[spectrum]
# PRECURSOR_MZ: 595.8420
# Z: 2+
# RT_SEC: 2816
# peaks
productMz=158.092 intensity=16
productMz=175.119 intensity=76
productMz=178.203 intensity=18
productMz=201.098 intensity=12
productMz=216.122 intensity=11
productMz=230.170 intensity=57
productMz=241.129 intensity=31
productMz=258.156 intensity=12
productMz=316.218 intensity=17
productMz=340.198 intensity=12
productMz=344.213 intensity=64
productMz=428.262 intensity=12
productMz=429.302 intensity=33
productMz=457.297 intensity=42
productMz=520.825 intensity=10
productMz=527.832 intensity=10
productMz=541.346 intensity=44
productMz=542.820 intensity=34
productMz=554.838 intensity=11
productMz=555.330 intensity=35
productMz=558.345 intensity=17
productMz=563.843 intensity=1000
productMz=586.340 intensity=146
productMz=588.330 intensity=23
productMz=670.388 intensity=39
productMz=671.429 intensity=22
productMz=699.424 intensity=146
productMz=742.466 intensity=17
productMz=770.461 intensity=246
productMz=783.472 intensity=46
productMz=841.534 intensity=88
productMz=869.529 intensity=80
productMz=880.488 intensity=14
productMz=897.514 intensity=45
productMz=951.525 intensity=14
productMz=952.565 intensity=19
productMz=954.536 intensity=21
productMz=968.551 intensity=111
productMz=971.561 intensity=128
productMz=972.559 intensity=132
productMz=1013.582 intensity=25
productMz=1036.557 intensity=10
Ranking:
* [+229.1629]-NIELAVM[+15.9949]R - 99%
Modified residues: a TMT 6/10/11-plex tag on the N-terminus and oxidation on M7
Intensity explained: 76%
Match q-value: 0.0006
Protein: Proteasome subunit alpha type-7 (Psma7, Q9Z2U0)
Position in protein: 205-212
Protein's organism: Mus musculus
Observed mass: 1189.669 Da
Matched peaks: 158.092 (y(1)-NH3+), 175.119 (y(1)+), 230.170 (intact tag), 258.156 (y(2)-CH4SO+), 316.218 (a(1)+), 344.213 (b(1)+), 428.262 (y(4)-CH4SO+), 429.302 (a(2)+), 457.297 (b(2)+), 541.346 (y(5)-CH4SO+), 558.345 (a(3)+), 563.843 (parent-CH4SO++), 586.340 (b(3)+), 670.388 (y(6)-CH4SO+), 671.429 (a(4)+), 699.424 (b(4)+), 742.466 (a(5)+), 770.461 (b(5)+), 783.472 (y(7)-CH4SO+), 841.534 (a(6)+), 869.529 (b(6)+), 952.565 (b(7)-CH4SO+)

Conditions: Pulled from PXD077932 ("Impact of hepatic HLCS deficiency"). In terms of species, the sample is from Mus musculus. Sample details: run type: fraction series; material: liver; genotype: Hlcs floxed; time: 24 h fasted; tmt mix: eGFP-injected control and iCre-injected Hlcs liver knockout; fraction: 13. Proteolysis: trypsin. How were the spectra acquired? On Orbitrap Fusion Lumos, using HCD.